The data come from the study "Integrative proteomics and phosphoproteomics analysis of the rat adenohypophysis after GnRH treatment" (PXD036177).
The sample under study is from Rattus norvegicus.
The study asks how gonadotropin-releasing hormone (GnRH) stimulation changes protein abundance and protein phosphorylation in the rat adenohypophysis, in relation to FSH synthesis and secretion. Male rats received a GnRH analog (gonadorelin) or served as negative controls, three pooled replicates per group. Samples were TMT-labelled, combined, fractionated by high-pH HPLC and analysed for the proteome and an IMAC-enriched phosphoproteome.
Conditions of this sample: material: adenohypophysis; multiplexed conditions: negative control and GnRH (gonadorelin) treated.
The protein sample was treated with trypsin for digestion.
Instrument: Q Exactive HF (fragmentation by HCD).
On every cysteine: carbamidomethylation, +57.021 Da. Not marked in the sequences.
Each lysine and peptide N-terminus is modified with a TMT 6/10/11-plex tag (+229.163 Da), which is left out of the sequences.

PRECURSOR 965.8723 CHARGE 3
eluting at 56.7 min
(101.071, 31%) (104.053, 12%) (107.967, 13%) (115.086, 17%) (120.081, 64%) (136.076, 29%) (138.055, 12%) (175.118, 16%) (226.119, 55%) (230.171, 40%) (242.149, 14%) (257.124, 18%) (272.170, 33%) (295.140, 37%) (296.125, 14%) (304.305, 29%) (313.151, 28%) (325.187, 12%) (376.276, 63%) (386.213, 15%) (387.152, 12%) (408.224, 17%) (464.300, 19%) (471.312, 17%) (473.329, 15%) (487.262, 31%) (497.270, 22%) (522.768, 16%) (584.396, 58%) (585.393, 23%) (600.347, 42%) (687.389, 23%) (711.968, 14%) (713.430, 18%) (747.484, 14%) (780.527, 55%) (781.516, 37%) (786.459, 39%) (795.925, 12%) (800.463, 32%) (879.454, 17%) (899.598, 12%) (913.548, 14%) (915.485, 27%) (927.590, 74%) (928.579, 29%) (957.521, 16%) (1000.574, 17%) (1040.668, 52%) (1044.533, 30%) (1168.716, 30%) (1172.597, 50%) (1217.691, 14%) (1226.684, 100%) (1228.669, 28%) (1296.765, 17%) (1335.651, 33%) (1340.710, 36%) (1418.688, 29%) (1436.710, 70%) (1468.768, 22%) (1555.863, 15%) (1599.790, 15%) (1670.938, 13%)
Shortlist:
* LQLPVFLQQMQNPESLSILTNPR	0.99
Calculated monoisotopic mass: 2894.5891 Da
Precursor error: +2.1 ppm
Explained intensity: 52%
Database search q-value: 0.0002
Fragment assignments: 175.118 y1+ +R, 272.170 y2+ +P, 386.213 y3+ +N, 487.262 y4+ +T, 600.347 y5+ +L, 713.430 y6+ +I, 800.463 y7+ +S, 913.548 y8+ +L, 1000.574 y9+ +S, 1226.684 y11+ +PE, 1340.710 y12+ +N, 1468.768 y13+ +Q, 1599.790 y14+ +M, 471.312 b2+ +LQ, 584.396 b3+ +L, 780.527 b5+ +PV, 927.590 b6+ +F, 1040.668 b7+ +L, 1168.716 b8+ +Q, 1296.765 b9+ +Q, 1555.863 b11+ +MQ, 242.149 internal QL, 257.124 internal QQ, 295.140 internal TNP-H2O, 313.151 internal TNP, 101.071 imm Q, 104.053 imm M, 120.081 imm F, 230.171 intact tag